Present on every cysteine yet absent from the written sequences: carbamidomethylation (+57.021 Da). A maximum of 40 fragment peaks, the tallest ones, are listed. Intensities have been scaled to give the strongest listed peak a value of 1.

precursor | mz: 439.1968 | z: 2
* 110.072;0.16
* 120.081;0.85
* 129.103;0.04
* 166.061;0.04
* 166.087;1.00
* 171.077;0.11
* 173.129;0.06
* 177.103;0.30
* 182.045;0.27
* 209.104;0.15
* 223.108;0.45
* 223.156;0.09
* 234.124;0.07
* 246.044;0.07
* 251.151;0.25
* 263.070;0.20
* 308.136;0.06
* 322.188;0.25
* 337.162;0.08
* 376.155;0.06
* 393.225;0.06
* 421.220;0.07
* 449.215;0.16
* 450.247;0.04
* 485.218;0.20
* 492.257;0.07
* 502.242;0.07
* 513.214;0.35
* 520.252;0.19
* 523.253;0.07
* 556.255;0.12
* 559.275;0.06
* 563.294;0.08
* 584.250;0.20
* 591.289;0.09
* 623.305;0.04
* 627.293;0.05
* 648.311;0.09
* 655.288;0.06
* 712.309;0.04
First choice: DM(+15.99)LHAAGF
Match probability: 99%
Modified residues: oxidation on M2 | Formula: C38H56N10O12S | Calculated mass: 876.3800 Da | Mass error: -1.1 ppm | Explained intensity: 78% | From protein: Cytochrome b-c1 complex subunit 1, mitochondrial (ucr-1, P98080) | Protein's organism: Caenorhabditis elegans | Precursor neutral mass: 876.379 Da | Order not fixed by the main ion series: D1-M2
Annotation: 166.087 = y1, 223.108 = y2, 502.242 = y5, 263.070 = b2, 376.155 = b3, 513.214 = b4, 584.250 = b5, 655.288 = b6, 712.309 = b7, 449.215 = b4-CH4SO, 520.252 = b5-CH4SO, 591.289 = b6-CH4SO, 648.311 = b7-CH4SO, 485.218 = a4, 556.255 = a5, 627.293 = a6, 209.104 = int(HA), 223.156 = int(LH-CO), 251.151 = int(LH), 322.188 = int(LHA), 337.162 = int(HAAG), 393.225 = int(LHAA), 110.072 = imm(H), 120.081 = imm(F)

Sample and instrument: Species of origin: Caenorhabditis elegans. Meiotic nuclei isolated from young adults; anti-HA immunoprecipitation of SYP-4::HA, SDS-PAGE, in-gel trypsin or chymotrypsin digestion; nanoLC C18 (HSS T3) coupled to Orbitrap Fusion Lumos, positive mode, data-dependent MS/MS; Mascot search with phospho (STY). The sample: strain: syp-4::ha(ie29); gfp::cosa-1(meIs8); genotype: HA-tagged SYP-4, GFP-tagged COSA-1; material: meiotic nuclei from germline; time: young adult (48 hours after L1); medium: peptone-enriched nematode growth medium with E. coli OP50; treatment: bait: anti-HA antibody (SYP-4::HA); extract: anti-HA immunoprecipitation, in-gel digestion. Digestion: chymotrypsin.